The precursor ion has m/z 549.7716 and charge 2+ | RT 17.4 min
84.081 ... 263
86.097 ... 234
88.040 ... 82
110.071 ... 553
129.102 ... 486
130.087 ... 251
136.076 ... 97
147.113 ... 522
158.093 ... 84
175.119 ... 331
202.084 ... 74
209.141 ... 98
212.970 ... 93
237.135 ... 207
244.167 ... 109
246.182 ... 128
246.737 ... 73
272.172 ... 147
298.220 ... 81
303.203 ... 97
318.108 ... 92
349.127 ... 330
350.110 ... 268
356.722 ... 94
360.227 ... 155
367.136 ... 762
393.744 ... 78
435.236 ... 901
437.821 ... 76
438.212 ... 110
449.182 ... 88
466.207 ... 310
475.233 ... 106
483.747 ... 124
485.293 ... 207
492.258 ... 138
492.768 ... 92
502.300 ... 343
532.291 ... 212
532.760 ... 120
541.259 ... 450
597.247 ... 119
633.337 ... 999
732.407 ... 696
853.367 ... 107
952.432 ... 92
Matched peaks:
y1	147.11
y2	246.18
y3	303.20
y4	360.23
y6	502.30
y7	633.34
y8	732.41
y9²⁺	435.24
y10²⁺	492.26
b3	367.14
b4	466.21
b5	597.25
b9	853.37
b10	952.43
y1-H2O	129.10
y1-NH3	130.09
y10-NH3²⁺	483.75
b3-H2O	349.13
b3-NH3	350.11
b4-NH3	449.18
a1	88.04
a2	202.08
a4	438.21
precursor-NH3²⁺	541.26
internal HV-CO	209.14
internal HV	237.14
Imm-K-NH3	84.08
Imm-H	110.07
Potential peptides:
#1 DNHVMAAGGVK (99%)
Calculated monoisotopic mass: 1097.5288 Da
Matched intensity: 79%
Backbone bonds with an ion: 9 of 10
Species: Bos taurus
Observed mass: 1097.529 Da
Order taken from the database: none

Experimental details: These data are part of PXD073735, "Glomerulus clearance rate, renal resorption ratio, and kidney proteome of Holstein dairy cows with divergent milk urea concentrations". Sample source (organism): Bos taurus. Recorded for this sample: strain: German Holstein; material: kidney cortex and medulla; medium: total mixed ration, 15% crude protein. The enzyme used for digestion was trypsin. The instrument was Q Exactive HF.